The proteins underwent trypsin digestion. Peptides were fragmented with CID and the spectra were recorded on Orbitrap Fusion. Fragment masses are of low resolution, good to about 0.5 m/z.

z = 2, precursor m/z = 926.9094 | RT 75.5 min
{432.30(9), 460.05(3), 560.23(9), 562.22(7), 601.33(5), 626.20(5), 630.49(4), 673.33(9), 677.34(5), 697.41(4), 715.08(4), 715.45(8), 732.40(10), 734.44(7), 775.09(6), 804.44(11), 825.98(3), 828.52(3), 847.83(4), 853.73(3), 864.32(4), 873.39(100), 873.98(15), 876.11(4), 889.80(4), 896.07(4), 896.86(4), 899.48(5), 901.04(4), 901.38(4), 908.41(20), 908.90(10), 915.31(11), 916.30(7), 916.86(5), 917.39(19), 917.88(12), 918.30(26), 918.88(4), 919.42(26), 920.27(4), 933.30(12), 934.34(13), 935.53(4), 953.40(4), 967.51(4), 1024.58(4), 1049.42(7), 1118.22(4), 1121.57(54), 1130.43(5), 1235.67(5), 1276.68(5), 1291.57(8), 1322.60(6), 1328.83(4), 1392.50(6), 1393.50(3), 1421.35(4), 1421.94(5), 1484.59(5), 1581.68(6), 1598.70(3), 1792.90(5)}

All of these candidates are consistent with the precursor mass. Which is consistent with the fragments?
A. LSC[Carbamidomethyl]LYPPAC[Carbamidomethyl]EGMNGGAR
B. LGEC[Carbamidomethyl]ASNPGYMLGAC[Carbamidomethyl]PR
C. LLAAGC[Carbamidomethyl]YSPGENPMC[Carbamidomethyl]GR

Choose B, LGEC[Carbamidomethyl]ASNPGYMLGAC[Carbamidomethyl]PR. Series b and y, matched ions: 2 for A, 16 for B and 4 for C.

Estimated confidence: 0.99
Annotation: 432.30: y3; 560.23: y5; 673.33: y6; 804.44: y7; 967.51: y8; 1024.58: y9; 1121.57: y10; 1235.67: y11; 697.41: y13^2; 732.40: b7; 1049.42: b10; 1581.68: b15; 1276.68: b12-NH3; 917.88: parent-H2O^2